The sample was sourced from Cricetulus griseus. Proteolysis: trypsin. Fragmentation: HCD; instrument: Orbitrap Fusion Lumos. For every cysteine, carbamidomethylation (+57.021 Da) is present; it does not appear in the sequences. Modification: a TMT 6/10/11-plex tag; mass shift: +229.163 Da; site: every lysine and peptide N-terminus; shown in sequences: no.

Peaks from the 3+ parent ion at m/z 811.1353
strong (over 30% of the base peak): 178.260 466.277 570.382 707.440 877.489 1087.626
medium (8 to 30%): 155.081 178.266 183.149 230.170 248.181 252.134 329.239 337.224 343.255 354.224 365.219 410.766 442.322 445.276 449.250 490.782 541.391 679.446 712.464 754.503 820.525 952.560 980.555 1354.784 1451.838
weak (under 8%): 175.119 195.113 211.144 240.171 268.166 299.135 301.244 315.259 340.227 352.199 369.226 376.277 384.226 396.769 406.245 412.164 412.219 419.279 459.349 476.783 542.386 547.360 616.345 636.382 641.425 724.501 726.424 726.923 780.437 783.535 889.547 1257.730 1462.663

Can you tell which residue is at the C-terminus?
Arginine, i.e. R.

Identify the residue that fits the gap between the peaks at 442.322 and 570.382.
The interval measures 128.060 and matches glutamine (Q), residue mass 128.059.

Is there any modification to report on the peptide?
No modifications to list.

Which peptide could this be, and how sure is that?
LVQHLCPPGLPIPGSGLPPPR
How sure: near certain

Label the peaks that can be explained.
175.119: y1, 369.226: y3, 466.277: y4, 636.382: y6, 780.437: y8, 877.489: y9, 1087.626: y11, 1257.730: y13, 1354.784: y14, 1451.838: y15, 726.424: y15²⁺, 343.255: b1, 442.322: b2, 570.382: b3, 707.440: b4, 354.224: b4²⁺, 820.525: b5, 410.766: b5²⁺, 980.555: b6, 490.782: b6²⁺, 616.345: b9²⁺, 352.199: y3-NH3, 449.250: y4-NH3, 315.259: a1, 542.386: a3, 679.446: a4, 952.560: a6, 155.081: internal PG, 183.149: internal LP-CO, 195.113: internal PP, 211.144: internal LP, 252.134: internal PPG, 268.166: internal PGL, 299.135: internal PGSG, 365.219: internal PPGL, 412.164: internal CPPG, 412.219: internal PGSGL, 230.170: intact tag, 726.923: y15²⁺ 13C

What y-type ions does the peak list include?
y1, y3, y4, y6, y8, y9, y11, y13, y14 and y15.

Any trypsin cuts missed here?
No.